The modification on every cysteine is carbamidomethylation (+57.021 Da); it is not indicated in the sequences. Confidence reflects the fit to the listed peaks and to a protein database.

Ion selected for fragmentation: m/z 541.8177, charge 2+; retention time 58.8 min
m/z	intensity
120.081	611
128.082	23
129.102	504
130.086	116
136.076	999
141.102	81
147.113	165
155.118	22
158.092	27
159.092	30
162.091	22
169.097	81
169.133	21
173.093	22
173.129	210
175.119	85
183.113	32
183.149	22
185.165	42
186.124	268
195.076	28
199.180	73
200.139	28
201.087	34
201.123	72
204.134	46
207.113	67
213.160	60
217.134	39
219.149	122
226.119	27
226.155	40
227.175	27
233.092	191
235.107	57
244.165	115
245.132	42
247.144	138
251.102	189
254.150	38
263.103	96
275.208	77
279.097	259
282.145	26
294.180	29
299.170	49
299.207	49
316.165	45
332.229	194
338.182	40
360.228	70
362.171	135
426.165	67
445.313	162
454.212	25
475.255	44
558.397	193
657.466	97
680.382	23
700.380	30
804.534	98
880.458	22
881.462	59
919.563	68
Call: YDFVLLGKK [high, 99%]
Chemical formula: C53H83N11O13 | Calculated monoisotopic mass: 1081.6172 Da | Intensity explained: 74% | From protein: Protease complex-associated polypeptide (prcA, F7ITJ4) | Location: 97-105 | Measured neutral mass: 1081.621 Da | Stretches of unproven order: none
Ion assignments: 136.076 immonium Y, 120.081 immonium F, 129.102 y1-18, 186.124 internal GK, 279.097 b2, 332.229 y3, 558.397 y5, 251.102 a2, 147.113 y1, 445.313 y4, 247.144 internal FV, 362.171 internal DFV, 219.149 internal FV-28, 130.086 y1-17, 804.534 y7, 657.466 y6, 263.103 internal DF, 275.208 y2, 199.180 internal LL-28, 360.228 internal FVL, 919.563 y8, 426.165 b3, 213.160 internal VL, 235.107 internal DF-28, 299.207 internal LGK, 475.255 internal DFVL, 185.165 internal VL-28, 227.175 internal LL

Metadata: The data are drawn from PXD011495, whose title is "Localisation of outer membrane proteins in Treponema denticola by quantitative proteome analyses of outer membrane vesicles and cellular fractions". The analysed material came from Treponema denticola ATCC 35405. Sample conditions: strain: ATCC 35405. The proteins had been digested by trypsin. Run on Q Exactive.